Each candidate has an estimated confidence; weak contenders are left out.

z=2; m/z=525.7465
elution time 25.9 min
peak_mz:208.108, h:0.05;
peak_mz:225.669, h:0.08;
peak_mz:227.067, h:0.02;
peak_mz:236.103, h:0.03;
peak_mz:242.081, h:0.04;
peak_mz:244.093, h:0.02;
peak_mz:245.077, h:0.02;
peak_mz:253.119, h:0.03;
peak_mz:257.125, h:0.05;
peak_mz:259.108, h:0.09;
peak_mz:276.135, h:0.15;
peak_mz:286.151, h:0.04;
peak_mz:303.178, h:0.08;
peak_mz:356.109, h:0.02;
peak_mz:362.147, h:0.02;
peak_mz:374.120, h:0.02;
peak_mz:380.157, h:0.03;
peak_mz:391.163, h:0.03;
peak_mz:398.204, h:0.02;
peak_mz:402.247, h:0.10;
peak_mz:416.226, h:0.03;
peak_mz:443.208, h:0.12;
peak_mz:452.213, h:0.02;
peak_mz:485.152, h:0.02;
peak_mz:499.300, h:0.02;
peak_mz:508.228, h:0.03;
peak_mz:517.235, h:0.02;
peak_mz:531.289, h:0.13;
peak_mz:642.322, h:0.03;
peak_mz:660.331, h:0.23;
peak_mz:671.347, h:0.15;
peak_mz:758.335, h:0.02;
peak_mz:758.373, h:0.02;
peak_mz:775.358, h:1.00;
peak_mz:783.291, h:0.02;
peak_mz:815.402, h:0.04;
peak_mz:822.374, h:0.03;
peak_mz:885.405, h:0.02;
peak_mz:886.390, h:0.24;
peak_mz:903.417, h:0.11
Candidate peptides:
1. FQDEEVQR	0.99
Formula: C44H67N13O17 | Monoisotopic mass: 1049.4778 Da | Mass error: +0.6 ppm | Share of listed intensity explained: 78% | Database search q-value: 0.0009
Marked peaks:
peak_mz:208.108, h:0.05, ion:?;
peak_mz:225.669, h:0.08, ion:?;
peak_mz:227.067, h:0.02, ion:internal DE-18;
peak_mz:236.103, h:0.03, ion:?;
peak_mz:242.081, h:0.04, ion:?;
peak_mz:244.093, h:0.02, ion:internal QD;
peak_mz:245.077, h:0.02, ion:internal DE;
peak_mz:253.119, h:0.03, ion:?;
peak_mz:257.125, h:0.05, ion:?;
peak_mz:259.108, h:0.09, ion:b2-17;
peak_mz:276.135, h:0.15, ion:b2;
peak_mz:286.151, h:0.04, ion:y2-17;
peak_mz:303.178, h:0.08, ion:y2;
peak_mz:356.109, h:0.02, ion:internal DEE-18;
peak_mz:362.147, h:0.02, ion:?;
peak_mz:374.120, h:0.02, ion:internal DEE;
peak_mz:380.157, h:0.03, ion:?;
peak_mz:391.163, h:0.03, ion:b3;
peak_mz:398.204, h:0.02, ion:?;
peak_mz:402.247, h:0.10, ion:y3;
peak_mz:416.226, h:0.03, ion:?;
peak_mz:443.208, h:0.12, ion:y7-18^2;
peak_mz:452.213, h:0.02, ion:y7^2;
peak_mz:485.152, h:0.02, ion:?;
peak_mz:499.300, h:0.02, ion:?;
peak_mz:508.228, h:0.03, ion:?;
peak_mz:517.235, h:0.02, ion:prec-17^2;
peak_mz:531.289, h:0.13, ion:y4;
peak_mz:642.322, h:0.03, ion:y5-18;
peak_mz:660.331, h:0.23, ion:y5;
peak_mz:671.347, h:0.15, ion:?;
peak_mz:758.335, h:0.02, ion:y6-17;
peak_mz:758.373, h:0.02, ion:?;
peak_mz:775.358, h:1.00, ion:y6;
peak_mz:783.291, h:0.02, ion:?;
peak_mz:815.402, h:0.04, ion:?;
peak_mz:822.374, h:0.03, ion:?;
peak_mz:885.405, h:0.02, ion:y7-18;
peak_mz:886.390, h:0.24, ion:y7-17;
peak_mz:903.417, h:0.11, ion:y7

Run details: Digested with trypsin. Tandem mass spectra were obtained on Orbitrap Exploris 480 by means of HCD fragmentation.